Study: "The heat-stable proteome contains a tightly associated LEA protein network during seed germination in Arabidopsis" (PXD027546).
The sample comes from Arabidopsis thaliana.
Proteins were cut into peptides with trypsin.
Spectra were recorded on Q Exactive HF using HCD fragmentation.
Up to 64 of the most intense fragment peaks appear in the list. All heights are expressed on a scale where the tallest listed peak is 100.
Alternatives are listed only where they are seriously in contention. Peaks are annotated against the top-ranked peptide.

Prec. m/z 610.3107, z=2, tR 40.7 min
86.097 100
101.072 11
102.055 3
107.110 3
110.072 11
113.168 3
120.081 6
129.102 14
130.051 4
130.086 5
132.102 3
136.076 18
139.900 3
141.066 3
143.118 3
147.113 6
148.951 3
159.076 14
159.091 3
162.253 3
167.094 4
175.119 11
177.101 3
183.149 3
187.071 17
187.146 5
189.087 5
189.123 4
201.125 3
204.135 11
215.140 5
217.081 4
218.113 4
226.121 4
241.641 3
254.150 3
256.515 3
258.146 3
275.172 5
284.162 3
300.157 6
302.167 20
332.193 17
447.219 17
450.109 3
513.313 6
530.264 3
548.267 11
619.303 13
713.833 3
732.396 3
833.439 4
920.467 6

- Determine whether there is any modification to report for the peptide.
  Yes, the peptide is modified: deamidation on N9.

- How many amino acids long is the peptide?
  The peptide is 13 residues long.

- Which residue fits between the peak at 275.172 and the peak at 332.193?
  Gap 57.021: glycine (G), residue mass 57.021.

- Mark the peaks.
  86.097 is L/I immonium, 129.102 is y(1)-H2O, 130.086 is y(1)-NH3, 147.113 is y(1), 159.076 is a(2), 187.071 is b(2), 187.146 is internal TL-CO, 189.087 is internal ST, 201.125 is internal IS, 204.135 is y(2), 215.140 is internal TL, 217.081 is internal TN[+0.9840], 258.146 is y(3)-NH3, 275.172 is y(3), 300.157 is b(3), 332.193 is y(4), 447.219 is y(5), 530.264 is y(6)-H2O, 548.267 is y(6), 619.303 is y(7), 732.396 is y(8), 833.439 is y(9), 920.467 is y(10)

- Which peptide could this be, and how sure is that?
  DAISTLATN[+0.9840]GAGK
P(correct): 0.99